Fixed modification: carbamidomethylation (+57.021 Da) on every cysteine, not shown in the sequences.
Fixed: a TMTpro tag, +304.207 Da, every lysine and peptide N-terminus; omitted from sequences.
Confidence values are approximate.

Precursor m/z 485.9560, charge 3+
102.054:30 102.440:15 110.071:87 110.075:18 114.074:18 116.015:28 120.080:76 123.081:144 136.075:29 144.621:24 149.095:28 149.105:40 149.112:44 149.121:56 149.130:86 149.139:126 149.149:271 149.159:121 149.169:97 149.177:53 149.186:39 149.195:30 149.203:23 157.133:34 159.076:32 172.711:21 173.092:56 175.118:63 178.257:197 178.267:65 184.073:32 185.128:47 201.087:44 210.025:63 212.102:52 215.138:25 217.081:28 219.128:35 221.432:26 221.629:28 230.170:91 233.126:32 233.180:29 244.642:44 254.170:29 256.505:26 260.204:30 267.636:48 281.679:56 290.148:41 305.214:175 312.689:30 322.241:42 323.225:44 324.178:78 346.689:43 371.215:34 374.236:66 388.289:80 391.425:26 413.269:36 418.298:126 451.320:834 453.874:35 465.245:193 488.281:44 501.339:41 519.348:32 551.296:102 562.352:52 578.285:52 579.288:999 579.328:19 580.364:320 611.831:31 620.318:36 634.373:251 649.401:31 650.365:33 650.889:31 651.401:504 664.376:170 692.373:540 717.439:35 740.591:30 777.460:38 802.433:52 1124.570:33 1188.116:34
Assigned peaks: 451.320 (y1); 580.364 (y2); 651.401 (y3); 465.245 (b1); 579.288 (b2); 692.373 (b3); 562.352 (y2-H2O); 281.679 (y2-H2O++); 634.373 (y3-NH3); 374.236 (y4-NH3++); 551.296 (a2); 664.376 (a3); 157.133 (int(LA-CO)); 173.092 (int(AE-CO)); 185.128 (int(LA)); 201.087 (int(AE)); 102.054 (E immonium); 305.214 (whole tag)
Possible sequences:
* CNLLAEK [99%]
Formula: C51[13C]14H112N12[15N]4O18S
Calculated monoisotopic mass: 1454.8412 Da
Precursor error: +3.4 ppm
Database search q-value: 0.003
Order not shown by the fragments: none

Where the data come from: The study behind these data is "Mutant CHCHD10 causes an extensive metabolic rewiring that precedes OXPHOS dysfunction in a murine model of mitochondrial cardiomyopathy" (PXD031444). The specimen is from Mus musculus. The digestion used trypsin. Tandem mass spectra were obtained on Orbitrap Fusion Lumos by means of HCD fragmentation.